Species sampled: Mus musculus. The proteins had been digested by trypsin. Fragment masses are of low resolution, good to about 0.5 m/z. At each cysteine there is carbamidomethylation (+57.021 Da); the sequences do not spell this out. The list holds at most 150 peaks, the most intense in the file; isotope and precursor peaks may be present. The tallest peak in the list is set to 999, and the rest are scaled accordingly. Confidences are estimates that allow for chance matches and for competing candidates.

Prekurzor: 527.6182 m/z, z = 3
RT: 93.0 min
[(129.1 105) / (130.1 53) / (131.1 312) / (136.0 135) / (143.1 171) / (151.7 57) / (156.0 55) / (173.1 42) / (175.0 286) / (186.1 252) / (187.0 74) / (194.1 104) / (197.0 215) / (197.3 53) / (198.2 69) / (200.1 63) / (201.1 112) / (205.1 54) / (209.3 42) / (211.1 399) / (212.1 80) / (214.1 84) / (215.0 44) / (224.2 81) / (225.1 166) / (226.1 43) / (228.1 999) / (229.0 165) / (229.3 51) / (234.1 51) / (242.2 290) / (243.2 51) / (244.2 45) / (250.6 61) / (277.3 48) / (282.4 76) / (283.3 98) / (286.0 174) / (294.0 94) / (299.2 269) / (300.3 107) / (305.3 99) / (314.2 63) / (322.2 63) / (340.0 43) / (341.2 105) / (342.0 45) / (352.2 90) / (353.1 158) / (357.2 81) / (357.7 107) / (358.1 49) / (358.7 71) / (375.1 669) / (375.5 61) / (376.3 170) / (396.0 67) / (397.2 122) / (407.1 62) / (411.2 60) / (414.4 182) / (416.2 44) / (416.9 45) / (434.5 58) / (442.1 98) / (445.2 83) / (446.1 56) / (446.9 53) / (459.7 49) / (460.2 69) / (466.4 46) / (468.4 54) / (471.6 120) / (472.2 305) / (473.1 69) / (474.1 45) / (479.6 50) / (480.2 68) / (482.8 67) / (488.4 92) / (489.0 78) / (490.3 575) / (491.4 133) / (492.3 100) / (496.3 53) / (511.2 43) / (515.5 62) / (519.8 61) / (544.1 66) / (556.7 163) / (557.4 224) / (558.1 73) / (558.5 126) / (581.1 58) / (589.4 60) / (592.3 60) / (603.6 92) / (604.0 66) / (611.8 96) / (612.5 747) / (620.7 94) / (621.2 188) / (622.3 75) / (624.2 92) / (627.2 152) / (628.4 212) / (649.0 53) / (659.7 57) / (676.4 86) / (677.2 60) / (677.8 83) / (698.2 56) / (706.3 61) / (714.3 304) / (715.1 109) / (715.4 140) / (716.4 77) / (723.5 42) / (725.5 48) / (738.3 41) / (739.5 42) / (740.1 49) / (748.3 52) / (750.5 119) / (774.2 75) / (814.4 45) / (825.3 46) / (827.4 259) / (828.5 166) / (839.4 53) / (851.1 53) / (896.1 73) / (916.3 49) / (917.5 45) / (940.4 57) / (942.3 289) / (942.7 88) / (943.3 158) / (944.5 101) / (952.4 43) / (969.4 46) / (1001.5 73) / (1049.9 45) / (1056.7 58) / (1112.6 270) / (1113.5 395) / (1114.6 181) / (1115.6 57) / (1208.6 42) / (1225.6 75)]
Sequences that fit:
1. VQLQGLDLSHN(+0.98)SLR | 0.98
Modified residues: deamidation on N11
Theoretical neutral mass: 1579.8318 Da
Error: +0.6 ppm
Bonds covered: 10 of 13
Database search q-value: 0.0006
Protein match: Monocyte differentiation antigen CD14 (Cd14, P10810)
Protein positions: 245-258
Organism: Mus musculus
Residues whose order the peaks leave open: V1-Q2, G5-L6, S12-L13
Peak assignments: 175.0 y1, 211.1 b2-NH3, 228.1 b2, 341.2 b3, 357.2 y3-H2O, 357.7 y6^2, 375.1 y3, 414.4 y7^2 or y11^3, 472.2 y8^2, 490.3 y4, 491.4 y4 iso1, 556.7 y10^2, 603.6 b11^2, 620.7 y11^2, 627.2 y5, 677.8 y12^2, 714.3 y6, 827.4 y7, 828.5 y7 iso1, 942.3 y8, 1112.6 y10